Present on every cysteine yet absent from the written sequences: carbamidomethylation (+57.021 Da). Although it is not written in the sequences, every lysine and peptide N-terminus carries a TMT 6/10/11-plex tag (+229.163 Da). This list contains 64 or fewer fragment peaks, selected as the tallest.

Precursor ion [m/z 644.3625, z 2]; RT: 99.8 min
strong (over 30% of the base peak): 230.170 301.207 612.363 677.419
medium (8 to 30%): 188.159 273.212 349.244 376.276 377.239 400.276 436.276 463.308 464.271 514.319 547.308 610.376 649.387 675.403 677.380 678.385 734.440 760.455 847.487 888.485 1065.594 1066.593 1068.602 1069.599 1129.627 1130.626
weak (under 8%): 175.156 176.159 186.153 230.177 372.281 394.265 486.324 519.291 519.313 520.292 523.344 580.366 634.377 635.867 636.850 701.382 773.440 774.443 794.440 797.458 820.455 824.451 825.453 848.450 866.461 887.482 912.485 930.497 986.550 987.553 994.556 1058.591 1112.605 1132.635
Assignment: FSM(ox)PGFK (99%)
Modifications: oxidation on M3 | Calculated monoisotopic mass: 1286.7099 Da | Mass error: +0.4 ppm | Explained intensity: 47% | Neutral mass: 1286.710 Da | Order not fixed by the main ion series: none
Identified fragments:
m/z 230.170: tag ion
m/z 349.244: a1+
m/z 376.276: y1+
m/z 377.239: b1+
m/z 436.276: a2+
m/z 464.271: b2+
m/z 523.344: y2+
m/z 547.308: b3-CH4SO+
m/z 580.366: y3+
m/z 612.363: precursor-CH4SO++
m/z 677.419: y4+
m/z 701.382: b5-CH4SO+
m/z 760.455: y5-CH4SO+
m/z 824.451: y5+
m/z 847.487: y6-CH4SO+
m/z 848.450: b6-CH4SO+
Probable second peptide in the scan: AVNYFSK/2 at m/z 643.88, with b2+ 400.276, y2+ 463.308, b3+ 514.319, y3+ 610.376, b4+ 677.380, y4+ 773.440, y5+ 887.482, y6+ 986.550

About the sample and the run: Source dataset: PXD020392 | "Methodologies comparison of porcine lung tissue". The sample analysed here came from Sus scrofa domesticus. Sample details: material: lung tissue; tmt mix: control and hydrogen sulfide inhalation lung samples; fraction: fraction 4. Proteins were subjected to digestion with trypsin. Mass spectrometer Orbitrap Fusion Lumos, fragmentation HCD.